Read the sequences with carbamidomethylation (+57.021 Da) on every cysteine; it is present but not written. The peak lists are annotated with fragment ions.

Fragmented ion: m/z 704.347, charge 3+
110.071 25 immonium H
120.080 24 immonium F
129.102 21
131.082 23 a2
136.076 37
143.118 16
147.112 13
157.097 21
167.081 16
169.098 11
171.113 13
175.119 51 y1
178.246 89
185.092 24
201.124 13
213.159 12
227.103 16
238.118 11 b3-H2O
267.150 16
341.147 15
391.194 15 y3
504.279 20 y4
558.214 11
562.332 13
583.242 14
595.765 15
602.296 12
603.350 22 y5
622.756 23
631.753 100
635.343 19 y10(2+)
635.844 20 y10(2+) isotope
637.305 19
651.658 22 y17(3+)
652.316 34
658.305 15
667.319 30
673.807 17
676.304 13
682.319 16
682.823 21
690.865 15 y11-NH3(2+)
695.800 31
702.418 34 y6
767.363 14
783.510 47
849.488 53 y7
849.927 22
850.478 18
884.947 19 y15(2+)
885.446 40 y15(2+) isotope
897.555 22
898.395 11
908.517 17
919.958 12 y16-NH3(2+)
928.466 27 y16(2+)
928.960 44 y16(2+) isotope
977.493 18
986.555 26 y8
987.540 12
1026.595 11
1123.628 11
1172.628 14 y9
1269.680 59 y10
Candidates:
#1 SAPSAGNEQPWHFVVITDR | 99%
Modifications: none
Calculated monoisotopic mass: 2110.0232 Da
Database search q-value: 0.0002
Protein: Nitroreductase (Moth_1212, Q2RJ63)
Position in protein: 36-54
Organism: Moorella thermoacetica
Observed mass: 2110.019 Da
Specificity: one end was not made by the enzyme
Order not shown by the fragments: S1-A2, A5-Q9, T17-D18

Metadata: This sample is of Moorella thermoacetica ATCC 39073 origin. The sample: strain: ATCC 39073. The digest was prepared with trypsin. Setup: Orbitrap Fusion Lumos, HCD.